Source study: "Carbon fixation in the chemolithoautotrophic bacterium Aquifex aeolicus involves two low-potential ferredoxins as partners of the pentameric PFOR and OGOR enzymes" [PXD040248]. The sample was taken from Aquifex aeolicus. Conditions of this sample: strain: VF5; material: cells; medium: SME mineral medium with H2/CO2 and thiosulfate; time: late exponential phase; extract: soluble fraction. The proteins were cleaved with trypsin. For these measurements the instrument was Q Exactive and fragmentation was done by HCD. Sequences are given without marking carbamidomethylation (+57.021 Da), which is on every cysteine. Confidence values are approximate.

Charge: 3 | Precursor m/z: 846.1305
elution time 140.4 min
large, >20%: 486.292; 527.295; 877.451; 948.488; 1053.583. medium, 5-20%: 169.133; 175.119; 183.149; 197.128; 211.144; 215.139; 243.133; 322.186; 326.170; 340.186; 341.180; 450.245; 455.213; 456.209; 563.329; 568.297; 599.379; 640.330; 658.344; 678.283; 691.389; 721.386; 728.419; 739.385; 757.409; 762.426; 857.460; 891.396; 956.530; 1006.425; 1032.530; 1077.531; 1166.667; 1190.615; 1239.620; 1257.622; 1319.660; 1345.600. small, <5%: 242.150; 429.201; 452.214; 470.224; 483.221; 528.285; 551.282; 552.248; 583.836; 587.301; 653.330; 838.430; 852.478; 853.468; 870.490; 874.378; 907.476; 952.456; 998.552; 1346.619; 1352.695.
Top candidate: EGSITVAVLQDGSIIPVEELPLEK (0.99)
Mods: none | Elemental formula: C113H190N26O39 | Precursor error: +0.5 ppm | Explained intensity: 59% | Bond coverage: 13 of 23 | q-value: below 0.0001 | Protein: Type 2 topoisomerase subunit A (gyrA, O67108) | Organism: Aquifex aeolicus | Precursor neutral mass: 2535.370 Da
Peaks accounted for:
169.13 internal-PV-28
183.15 internal-IP-28
197.13 internal-PV
211.14 internal-IP
215.14 internal-IT
242.15 internal-LQ
243.13 internal-EL
326.17 internal-PVE
340.19 internal-ELP
455.21 internal-PVEE
470.22 b5-18
486.29 y4
527.30 y9^2+
568.30 internal-PVEEL
583.84 y10^2+
587.30 b6
599.38 y5
640.33 b7-18
658.34 b7
728.42 y6
757.41 b8
852.48 b9-18
857.46 y7
870.49 b9
956.53 y8
998.55 b10
1053.58 y9
1166.67 y10
1239.62 b13-18
1257.62 b13
1352.70 b14-18